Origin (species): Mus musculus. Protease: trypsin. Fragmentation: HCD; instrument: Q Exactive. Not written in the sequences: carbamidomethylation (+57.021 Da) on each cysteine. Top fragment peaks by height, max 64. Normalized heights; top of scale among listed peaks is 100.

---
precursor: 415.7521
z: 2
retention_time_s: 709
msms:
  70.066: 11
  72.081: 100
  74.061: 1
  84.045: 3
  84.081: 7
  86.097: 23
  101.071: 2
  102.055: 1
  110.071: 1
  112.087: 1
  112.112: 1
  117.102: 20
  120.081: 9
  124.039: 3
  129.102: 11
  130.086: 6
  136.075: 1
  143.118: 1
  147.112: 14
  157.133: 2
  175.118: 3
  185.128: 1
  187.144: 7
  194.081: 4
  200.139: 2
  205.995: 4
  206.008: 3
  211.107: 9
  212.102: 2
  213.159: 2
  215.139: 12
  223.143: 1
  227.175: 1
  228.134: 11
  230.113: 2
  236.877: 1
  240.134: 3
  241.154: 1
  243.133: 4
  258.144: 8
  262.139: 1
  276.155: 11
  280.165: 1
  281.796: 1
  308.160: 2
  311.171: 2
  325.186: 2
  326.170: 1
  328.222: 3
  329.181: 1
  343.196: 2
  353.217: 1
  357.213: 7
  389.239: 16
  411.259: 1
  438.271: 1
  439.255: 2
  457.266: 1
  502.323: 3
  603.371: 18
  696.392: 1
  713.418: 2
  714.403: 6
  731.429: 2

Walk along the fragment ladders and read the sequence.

The precursor m/z of 415.7521 at charge 2+ translates to a neutral mass of 829.490 Da.

y ions: C-terminus first, starting mass water plus a proton (19.018):
y1 147.112: +128.094 = K
y2 276.155: +129.043 = E
y3 389.239: +113.084 = L/I
y4 502.323: +113.084 = L/I
y5 603.371: +101.048 = T
y6 731.429: +128.058 = Q
Step from the final y ion to the whole peptide (MH+): 99.07 = V

Beginning at a proton (1.007), read the b ions from the N-terminus:
b2 228.134: +227.127 = a mass that would fit A + R, or L/I + N, or Q + V
b3 329.181: +101.047 = T

Record: peptide VQTILEK, matched; mass 829.491 Da, calculated. The steps do not tell L from I, so the letters chosen there are not shown by the ladders.

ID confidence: secure, 99%
Peak identities: y1 = 147.112, y2 = 276.155, y3 = 389.239, y4 = 502.323, y5 = 603.371, y6 = 731.429, b2 = 228.134, b3 = 329.181, y1-H2O = 129.102, y1-NH3 = 130.086, y2-H2O = 258.144, y6-H2O = 713.418, y6-NH3 = 714.403, y6-H2O^2 = 357.213, b2-NH3 = 211.107, b3-H2O = 311.171, a2 = 200.139, internal TI-CO = 187.144, internal QT-H2O = 212.102, internal TI = 215.139, internal IL = 227.175, internal QT = 230.113, internal LE = 243.133, internal QTI-H2O = 325.186, internal TIL = 328.222, internal QTI = 343.196, internal TILE = 457.266, immonium V = 72.081, immonium T = 74.061, immonium E-H2O = 84.045, immonium K-NH3 = 84.081, immonium L/I = 86.097, immonium Q = 101.071, immonium E = 102.055